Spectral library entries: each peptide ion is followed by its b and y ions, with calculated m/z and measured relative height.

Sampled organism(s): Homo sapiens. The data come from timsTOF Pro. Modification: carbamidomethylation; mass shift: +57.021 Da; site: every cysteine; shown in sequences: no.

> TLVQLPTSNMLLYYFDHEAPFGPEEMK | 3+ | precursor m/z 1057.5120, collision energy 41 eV
<pre>
215.14[77] b2
314.21[86] b3
442.27[100] b4
555.35[97] b5
652.40[69] b6
690.31[54] y6
934.43[90] y8
986.94[62] y16++
1134.51[7] y10
1308.59[77] y22++
1429.16[48] y24++
</pre>

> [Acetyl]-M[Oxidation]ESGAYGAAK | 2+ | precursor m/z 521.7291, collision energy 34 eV
<pre>
289.19[70] y3
346.21[100] y4
463.15[51] b4
509.27[56] y5
637.33[75] y7
697.25[42] b6
724.36[9] y8
853.41[78] y9
</pre>

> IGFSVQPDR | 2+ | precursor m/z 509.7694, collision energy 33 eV
<pre>
318.18[72] b3
387.20[55] y3
405.21[53] b4
614.33[38] y5
701.36[100] y6
848.43[48] y7
905.45[82] y8
</pre>

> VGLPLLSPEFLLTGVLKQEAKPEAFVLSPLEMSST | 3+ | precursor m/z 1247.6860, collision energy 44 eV
<pre>
270.18[27] b3
367.23[19] b4
425.17[5] y4
480.32[29] b5
554.21[15] y5
593.40[100] b6
667.30[26] y6
680.43[31] b7
764.35[29] y7
851.38[39] y8
906.53[12] b9
964.47[16] y9
1046.54[2] y19++
1103.08[23] y20++
1117.66[2] b21++
1152.61[20] y21++
1166.68[20] b11
1210.60[9] y11
1230.71[13] b23++
1574.83[7] y29++
1635.83[10] y15
</pre>

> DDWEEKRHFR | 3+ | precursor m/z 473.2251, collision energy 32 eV
<pre>
372.22[100] y5++
436.75[33] y6++
459.25[82] y3
501.27[87] y7++
594.31[64] y8++
615.35[43] y4
651.82[84] y9++
</pre>

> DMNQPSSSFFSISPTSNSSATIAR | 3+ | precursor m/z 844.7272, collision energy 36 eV
<pre>
247.07[65] b2
359.24[52] y3
361.12[69] b3
453.74[89] y9++
489.18[39] b4
531.32[35] y5
552.79[100] y11++
586.23[69] b5
596.30[67] y12++
618.36[19] y6
673.26[46] b6
696.36[64] y14++
705.39[79] y7
760.29[17] b7
819.43[16] y8
847.33[39] b8
886.94[56] y17++
906.46[34] y9
994.39[33] b9
1007.51[83] y10
1022.50[100] y20++
1086.53[56] y21++
1104.56[66] y11
1141.46[36] b10
1191.60[67] y12
1391.71[54] y14
</pre>

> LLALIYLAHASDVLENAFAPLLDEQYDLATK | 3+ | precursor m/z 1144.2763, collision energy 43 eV
<pre>
248.16[66] y2
319.20[95] y3
641.36[59] b12++
703.36[100] y12++
710.37[59] y6
738.88[73] y13++
747.44[87] b14++
812.42[59] y14++
838.43[16] y7
868.98[80] b16++
904.50[86] b17++
967.47[49] y8
969.48[38] y17++
978.04[41] b18++
1013.55[88] b19++
1062.08[50] b20++
1082.50[51] y9
1195.58[62] y10
1308.67[49] y11
1380.79[16] b13
1405.72[73] y12
1476.76[41] y13
1493.87[25] b14
</pre>

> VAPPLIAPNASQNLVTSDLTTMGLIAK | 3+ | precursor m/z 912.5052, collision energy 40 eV
<pre>
444.32[13] y4
478.30[64] b5
501.34[56] y5
591.39[15] b6
662.42[77] b7
733.43[48] y7
759.48[45] b8
834.48[55] y8
944.56[46] b10
947.56[36] y9
1037.55[37] y20++
1062.59[44] y10
1073.06[100] y21++
1149.62[50] y11
1159.65[46] b12
1250.67[44] y12
1349.73[31] y13
</pre>

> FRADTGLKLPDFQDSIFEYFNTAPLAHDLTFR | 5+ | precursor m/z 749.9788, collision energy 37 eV
<pre>
304.18[43] b2
375.21[36] b3
394.71[100] y6++
445.25[24] b8++
490.24[48] b4
501.79[34] b9++
535.29[41] y9++
536.32[23] y4
607.83[44] b11++
648.31[52] b6
651.35[30] y5
678.36[56] y12++
681.36[30] b12++
751.89[31] y13++
761.39[48] b7
788.40[42] y6
802.91[48] b14++
833.42[39] y14++
846.42[5] b15++
859.44[41] y7
889.49[23] b8
897.94[27] y15++
902.97[59] b16++
971.48[48] y16++
976.50[37] b17++
1002.57[32] b9
1028.02[57] y17++
1041.02[28] b18++
1069.58[34] y9
1140.62[25] y10
1214.65[53] b11
1241.66[34] y11
</pre>

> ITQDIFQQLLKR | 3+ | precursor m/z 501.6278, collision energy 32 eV
<pre>
416.30[32] y3
458.22[31] b4
466.79[100] y7++
529.38[37] y4
657.44[31] y5
695.40[4] y11++
785.50[34] y6
932.57[18] y7
1045.65[28] y8
1160.68[20] y9
</pre>

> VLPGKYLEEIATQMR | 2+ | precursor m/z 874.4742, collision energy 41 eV
<pre>
535.27[100] y4
606.30[82] y5
719.39[47] y6
848.43[13] y7
977.47[75] y8
1029.56[12] b9
1253.62[32] y10
1381.71[78] y11
</pre>

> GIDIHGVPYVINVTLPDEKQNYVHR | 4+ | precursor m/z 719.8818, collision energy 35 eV
<pre>
297.16[29] b6++
344.68[42] y5++
395.22[49] b8++
476.75[61] b9++
526.28[40] b10++
536.28[9] b5
574.31[44] y4
593.30[31] b6
643.32[37] y10++
689.38[61] b13++
692.37[82] b7
699.86[64] y11++
750.38[100] y12++
799.92[53] y13++
816.41[40] y6
856.94[17] y14++
913.48[37] y15++
952.49[65] b9
1051.56[29] b10
1095.08[5] b20++
1164.64[22] b11
1278.68[35] b12
1285.63[41] y10
1377.75[24] b13
1688.94[4] b16
</pre>

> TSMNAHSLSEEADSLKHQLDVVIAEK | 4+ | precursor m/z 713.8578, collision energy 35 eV
<pre>
276.16[63] y2
347.19[81] y3
460.28[33] y4
505.21[52] b5
559.34[31] y5
594.25[90] b11++
640.37[15] y11++
642.27[45] b6
658.41[27] y6
773.44[50] y7
797.94[100] y14++
833.46[78] y15++
886.52[37] y8
929.41[40] b9
1006.02[38] y18++
1014.58[57] y9
1058.46[38] b10
1106.08[53] y20++
1151.64[47] y10
</pre>